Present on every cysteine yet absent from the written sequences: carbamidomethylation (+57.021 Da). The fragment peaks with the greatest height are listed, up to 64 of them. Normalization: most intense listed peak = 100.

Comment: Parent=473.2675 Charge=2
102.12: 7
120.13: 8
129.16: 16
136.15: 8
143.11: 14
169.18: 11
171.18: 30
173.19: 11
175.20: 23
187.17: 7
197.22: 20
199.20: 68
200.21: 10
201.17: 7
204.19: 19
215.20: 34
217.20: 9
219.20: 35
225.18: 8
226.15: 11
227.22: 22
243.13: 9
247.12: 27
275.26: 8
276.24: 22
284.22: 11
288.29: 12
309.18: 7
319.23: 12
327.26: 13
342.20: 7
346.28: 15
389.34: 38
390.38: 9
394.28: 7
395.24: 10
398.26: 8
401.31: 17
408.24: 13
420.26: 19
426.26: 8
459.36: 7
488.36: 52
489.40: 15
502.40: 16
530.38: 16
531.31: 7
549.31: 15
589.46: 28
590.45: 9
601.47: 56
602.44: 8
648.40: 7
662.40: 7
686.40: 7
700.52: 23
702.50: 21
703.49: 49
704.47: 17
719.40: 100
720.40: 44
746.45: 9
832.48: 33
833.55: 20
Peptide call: ILGLETDGK
Confidence: 99%
Modified residues: none; Chemical formula: C41H72N10O15; Calculated mass: 944.5179 Da; Share of listed intensity explained: 33%; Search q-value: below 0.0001; Protein: Arginine--tRNA ligase (argS, A9A493); Protein positions: 420-428; Species: Nitrosopumilus maritimus; Measured neutral mass: 944.520 Da
Fragment annotation: y7 at 719.40 | a2 at 199.20 | y7 M+1 at 720.40 | y8 at 832.48 | b2 at 227.22 | y8 M+1 at 833.55 | y2 at 204.19 | y4 at 420.26 | y1-H2O at 129.16 | y5 at 549.31 | y3 at 319.23 | b3 at 284.22 | y5²⁺ at 275.26 | y2-NH3 at 187.17 | y6 at 662.40

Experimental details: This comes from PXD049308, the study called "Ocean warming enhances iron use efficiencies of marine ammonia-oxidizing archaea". The sample material stems from Nitrosopumilus maritimus SCM1. Sample details: strain: SCM1; material: whole cells; medium: trace metal clean medium with 1 mM ammonia. Enzyme: trypsin. Analysis was carried out on Orbitrap Fusion. MS2 resolution: low (0.5 m/z tolerance).